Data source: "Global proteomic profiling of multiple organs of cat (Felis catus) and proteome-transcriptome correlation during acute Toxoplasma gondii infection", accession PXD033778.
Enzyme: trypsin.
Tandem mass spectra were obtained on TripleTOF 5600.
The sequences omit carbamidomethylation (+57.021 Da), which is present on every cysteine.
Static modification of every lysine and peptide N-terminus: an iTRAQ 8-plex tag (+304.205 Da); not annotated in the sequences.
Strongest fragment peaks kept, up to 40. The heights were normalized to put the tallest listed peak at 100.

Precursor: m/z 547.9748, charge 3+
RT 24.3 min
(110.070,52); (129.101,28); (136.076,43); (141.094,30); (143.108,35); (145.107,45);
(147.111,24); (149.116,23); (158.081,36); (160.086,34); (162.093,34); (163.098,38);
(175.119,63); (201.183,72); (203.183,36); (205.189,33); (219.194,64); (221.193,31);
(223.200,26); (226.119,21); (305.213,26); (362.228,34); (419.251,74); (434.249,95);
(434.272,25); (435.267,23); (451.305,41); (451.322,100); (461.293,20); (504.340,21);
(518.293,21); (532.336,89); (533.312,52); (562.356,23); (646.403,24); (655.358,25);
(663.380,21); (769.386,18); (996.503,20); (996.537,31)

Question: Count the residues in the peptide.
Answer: A total of 12 residues.

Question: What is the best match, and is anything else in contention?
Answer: EVIGGINHTLER
Confidence: high
Next best: none close

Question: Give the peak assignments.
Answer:
m/z 110.070: immonium H
m/z 175.119: y1
m/z 305.213: tag ion
m/z 434.249: b1
m/z 518.293: y4
m/z 646.403: b3
m/z 655.358: y5
m/z 769.386: y6
m/z 996.537: y9

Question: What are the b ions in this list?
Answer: b1 and b3.

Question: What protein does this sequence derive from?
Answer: RZ-type domain-containing protein (ZNFX1, A0ABI7ZJF0), residues 1874 to 1885.

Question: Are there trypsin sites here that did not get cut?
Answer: None were missed.

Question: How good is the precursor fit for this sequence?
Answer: Referenced to the computed m/z of 547.9790, the error is -7.7 ppm.